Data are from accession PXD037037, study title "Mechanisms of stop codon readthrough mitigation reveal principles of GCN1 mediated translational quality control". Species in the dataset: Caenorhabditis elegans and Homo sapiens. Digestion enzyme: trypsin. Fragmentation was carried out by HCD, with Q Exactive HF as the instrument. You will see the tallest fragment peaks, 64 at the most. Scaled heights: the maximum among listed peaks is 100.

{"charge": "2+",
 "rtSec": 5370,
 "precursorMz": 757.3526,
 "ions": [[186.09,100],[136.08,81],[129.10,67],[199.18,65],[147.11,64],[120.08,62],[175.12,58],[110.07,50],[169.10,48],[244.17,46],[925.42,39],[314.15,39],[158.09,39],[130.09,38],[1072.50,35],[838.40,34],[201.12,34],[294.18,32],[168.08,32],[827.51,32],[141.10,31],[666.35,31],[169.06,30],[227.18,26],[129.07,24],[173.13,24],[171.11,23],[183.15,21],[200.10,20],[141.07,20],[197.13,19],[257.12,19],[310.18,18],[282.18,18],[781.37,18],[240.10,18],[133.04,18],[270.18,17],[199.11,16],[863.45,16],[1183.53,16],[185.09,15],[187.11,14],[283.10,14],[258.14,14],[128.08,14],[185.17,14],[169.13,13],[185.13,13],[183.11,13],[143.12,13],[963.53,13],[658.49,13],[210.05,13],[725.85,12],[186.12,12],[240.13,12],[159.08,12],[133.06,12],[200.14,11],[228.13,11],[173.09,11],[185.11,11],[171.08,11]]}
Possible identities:
* NAQQFSGN[Deamidated]GSDIFK	98%
Modifications: deamidation on N8
Precursor error: +4.1 ppm
Matched intensity: 39%
Bond coverage: 9 of 13
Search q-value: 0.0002
Protein match: Bromo domain-containing protein (pbrm-1, G5EEY5)
Location: 268-281
Protein's organism: Caenorhabditis elegans
Precursor neutral mass: 1512.691 Da
Stretches of unproven order: N1-A2, G9-I12
Peak labels: 120.08 [immonium F], 129.10 [y1-H2O], 130.09 [y1-NH3], 147.11 [y1], 158.09 [a2], 168.08 [b2-H2O], 169.06 [b2-NH3], 186.09 [b2], 294.18 [y2], 314.15 [b3], 666.35 [y6], 781.37 [y7], 838.40 [y8], 925.42 [y9], 1072.50 [y10], 1183.53 [y11-NH3]